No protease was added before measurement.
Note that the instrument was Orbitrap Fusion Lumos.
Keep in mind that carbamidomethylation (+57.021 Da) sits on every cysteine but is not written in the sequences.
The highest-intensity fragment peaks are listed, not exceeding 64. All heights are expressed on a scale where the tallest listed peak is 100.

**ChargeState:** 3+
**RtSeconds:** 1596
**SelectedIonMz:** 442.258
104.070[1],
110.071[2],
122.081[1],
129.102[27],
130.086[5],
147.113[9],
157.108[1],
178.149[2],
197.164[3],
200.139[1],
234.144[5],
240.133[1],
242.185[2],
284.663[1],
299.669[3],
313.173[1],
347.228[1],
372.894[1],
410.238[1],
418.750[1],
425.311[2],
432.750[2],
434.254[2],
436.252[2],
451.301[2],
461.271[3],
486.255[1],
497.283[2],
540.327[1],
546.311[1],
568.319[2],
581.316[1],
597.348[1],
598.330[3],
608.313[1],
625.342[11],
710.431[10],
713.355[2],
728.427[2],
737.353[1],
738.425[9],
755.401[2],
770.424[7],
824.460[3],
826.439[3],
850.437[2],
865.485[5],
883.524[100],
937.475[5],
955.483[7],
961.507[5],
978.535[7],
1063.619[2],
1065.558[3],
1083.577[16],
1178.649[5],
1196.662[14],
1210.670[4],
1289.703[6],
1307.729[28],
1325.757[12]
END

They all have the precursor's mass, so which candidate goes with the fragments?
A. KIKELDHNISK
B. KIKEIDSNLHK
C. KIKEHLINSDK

Selected: A, KIKELDHNISK.

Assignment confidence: 99%
Annotation: y1 = 147.11, y2 = 234.14, y3 = 347.23, y4 = 461.27, y5 = 598.33, y5²⁺ = 299.67, y6 = 713.36, y7 = 826.44, y8 = 955.48, y9 = 1083.58, y10 = 1196.66, b2 = 242.19, b7²⁺ = 432.75, b8 = 978.54, b9²⁺ = 546.31, b10 = 1178.65, y1-H2O = 129.10, y1-NH3 = 130.09, y8-H2O = 937.48, y9-H2O = 1065.56, b8-NH3 = 961.51, prec-H2O³⁺ = 436.25, KELD internal = 486.26, immonium H = 110.07